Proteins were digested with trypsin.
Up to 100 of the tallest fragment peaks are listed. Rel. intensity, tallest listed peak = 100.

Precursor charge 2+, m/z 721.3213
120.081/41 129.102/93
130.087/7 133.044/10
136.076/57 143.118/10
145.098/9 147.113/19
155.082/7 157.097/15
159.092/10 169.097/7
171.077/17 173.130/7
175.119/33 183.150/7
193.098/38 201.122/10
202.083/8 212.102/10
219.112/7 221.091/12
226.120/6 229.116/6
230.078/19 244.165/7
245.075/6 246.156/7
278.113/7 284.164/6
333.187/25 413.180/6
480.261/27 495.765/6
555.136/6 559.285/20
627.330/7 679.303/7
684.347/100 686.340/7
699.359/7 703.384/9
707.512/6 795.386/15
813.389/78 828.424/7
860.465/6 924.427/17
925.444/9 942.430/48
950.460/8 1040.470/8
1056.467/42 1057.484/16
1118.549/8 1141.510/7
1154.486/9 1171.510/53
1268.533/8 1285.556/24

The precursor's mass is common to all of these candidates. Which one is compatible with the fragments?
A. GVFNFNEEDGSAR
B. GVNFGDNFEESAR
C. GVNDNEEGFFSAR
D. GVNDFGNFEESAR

The answer is C, GVNDNEEGFFSAR. Ion matches (b and y): 5 for A, 6 for B, 12 for C and 7 for D.

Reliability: confident, 99%
Ions assigned: 120.08 [imm. F], 129.10 [a2], 157.10 [b2], 175.12 [y1], 202.08 [internal ND-CO], 230.08 [internal ND], 246.16 [y2], 333.19 [y3], 480.26 [y4], 627.33 [y5], 684.35 [y6], 795.39 [y7-H2O], 813.39 [y7], 924.43 [y8-H2O], 942.43 [y8], 1056.47 [y9], 1154.49 [y10-NH3], 1171.51 [y10], 1268.53 [y11-NH3], 1285.56 [y11]